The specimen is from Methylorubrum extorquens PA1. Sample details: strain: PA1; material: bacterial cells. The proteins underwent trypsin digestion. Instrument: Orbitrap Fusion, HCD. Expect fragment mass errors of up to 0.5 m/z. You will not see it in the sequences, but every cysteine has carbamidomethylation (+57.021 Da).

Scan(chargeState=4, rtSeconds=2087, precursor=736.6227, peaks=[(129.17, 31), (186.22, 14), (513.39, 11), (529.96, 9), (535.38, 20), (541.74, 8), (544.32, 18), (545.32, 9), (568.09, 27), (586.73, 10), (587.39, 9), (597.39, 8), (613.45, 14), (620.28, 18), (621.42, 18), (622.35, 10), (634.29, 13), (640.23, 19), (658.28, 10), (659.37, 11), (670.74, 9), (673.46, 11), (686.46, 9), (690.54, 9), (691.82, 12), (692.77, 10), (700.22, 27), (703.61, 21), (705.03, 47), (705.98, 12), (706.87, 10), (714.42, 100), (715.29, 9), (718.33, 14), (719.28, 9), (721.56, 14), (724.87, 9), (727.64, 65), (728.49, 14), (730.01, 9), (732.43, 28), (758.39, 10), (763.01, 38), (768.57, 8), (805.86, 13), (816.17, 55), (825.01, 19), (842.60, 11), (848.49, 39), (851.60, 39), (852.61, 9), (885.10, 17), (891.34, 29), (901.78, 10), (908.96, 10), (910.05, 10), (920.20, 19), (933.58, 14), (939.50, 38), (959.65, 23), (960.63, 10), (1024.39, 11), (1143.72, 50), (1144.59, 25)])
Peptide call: GAGSEAGKPAAETDAPQHRPAPNIPQFTK
ID confidence: 99%
Not ruled out: -
Modified residues: none | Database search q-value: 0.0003 | Species: Methylorubrum extorquens | Precursor neutral mass: 2942.462 Da | Order taken from the database: G1-A2, A6-K8, P9-A11, P16-Q17, H18-I24, P25-K29
Peaks accounted for:
mz,ion
129.17,b2 or y1-H2O
186.22,b3
568.09,y15 3+
620.28,y5
640.23,b8-H2O or y17 3+
658.28,b8
703.61,y12 2+
732.43,precursor-H2O 4+
763.01,y21 3+
816.17,y14 2+
848.49,y24 3+
851.60,y15 2+
891.34,y25 3+
908.96,y16 2+
939.50,y27 3+
959.65,y17 2+
1024.39,y18 2+
1143.72,y21 2+